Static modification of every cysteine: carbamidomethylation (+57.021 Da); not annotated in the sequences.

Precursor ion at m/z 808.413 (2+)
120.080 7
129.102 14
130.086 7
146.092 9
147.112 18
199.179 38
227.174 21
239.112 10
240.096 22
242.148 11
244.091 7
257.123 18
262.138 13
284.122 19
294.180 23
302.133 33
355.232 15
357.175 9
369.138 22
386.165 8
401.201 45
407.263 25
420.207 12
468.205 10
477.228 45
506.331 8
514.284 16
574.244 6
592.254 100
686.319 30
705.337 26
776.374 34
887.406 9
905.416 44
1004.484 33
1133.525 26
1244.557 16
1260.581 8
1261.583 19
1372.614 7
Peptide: LLQQEVEAIN(+0.98)GSADK 99%
Mods: deamidation on N10; Molecular formula: C68H114N18O27; Monoisotopic mass: 1614.8101 Da; Share of listed intensity explained: 69%; Bonds covered: 12 of 14; Residues whose order the peaks leave open: S12-A13
Interpreted peaks:
129.102 y1-H2O
130.086 y1-NH3
147.112 y1
199.179 a2
227.174 b2
242.148 int LQ
257.123 int QQ
262.138 y2
355.232 b3
357.175 int QEV
386.165 int QQE
420.207 y4
477.228 y5
574.244 y6-H2O
592.254 y6
686.319 y13-H2O++
705.337 y7
776.374 y8
887.406 y9-H2O
905.416 y9
1004.484 y10
1133.525 y11
1244.557 y12-NH3
1261.583 y12
1372.614 y13-NH3

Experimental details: The sample was taken from Sparus aurata. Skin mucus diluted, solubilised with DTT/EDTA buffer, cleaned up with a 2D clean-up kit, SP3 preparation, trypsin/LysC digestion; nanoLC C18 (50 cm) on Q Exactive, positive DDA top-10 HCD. Experimental condition: material: skin mucus; treatment: hypoxia. Protease: trypsin. Spectra were acquired on Q Exactive.